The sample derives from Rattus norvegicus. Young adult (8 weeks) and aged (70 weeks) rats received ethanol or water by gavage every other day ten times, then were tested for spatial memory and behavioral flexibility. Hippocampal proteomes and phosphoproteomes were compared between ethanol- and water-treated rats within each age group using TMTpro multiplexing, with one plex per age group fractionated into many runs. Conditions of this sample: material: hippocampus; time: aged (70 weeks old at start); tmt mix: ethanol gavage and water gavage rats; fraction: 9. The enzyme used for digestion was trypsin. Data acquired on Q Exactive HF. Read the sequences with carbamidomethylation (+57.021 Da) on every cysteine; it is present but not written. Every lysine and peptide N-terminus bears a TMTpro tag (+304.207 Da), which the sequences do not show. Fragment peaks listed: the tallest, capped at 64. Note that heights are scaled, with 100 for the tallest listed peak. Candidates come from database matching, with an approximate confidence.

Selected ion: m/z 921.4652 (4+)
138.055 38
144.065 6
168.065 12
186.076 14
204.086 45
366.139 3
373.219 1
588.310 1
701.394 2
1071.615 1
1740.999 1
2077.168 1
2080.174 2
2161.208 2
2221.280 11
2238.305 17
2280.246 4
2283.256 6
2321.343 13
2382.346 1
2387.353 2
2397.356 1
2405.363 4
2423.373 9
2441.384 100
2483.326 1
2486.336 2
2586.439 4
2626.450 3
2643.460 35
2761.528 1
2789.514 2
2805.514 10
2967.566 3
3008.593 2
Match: GKANSTGTLVITNPTR carrying about 1445 Da of N-glycan of unsettled composition
Match confidence: probable
Precursor neutral mass: 3681.832 Da
Labelled peaks: 138.06 -> HexNAc fragment, 144.07 -> HexNAc fragment, 168.07 -> HexNAc-2H2O, 186.08 -> HexNAc-H2O, 204.09 -> HexNAc, 366.14 -> HexHexNAc, 373.22 -> y3, 588.31 -> y5, 701.39 -> y6, 1071.62 -> y10, 2238.31 -> Y0, 2441.38 -> Y1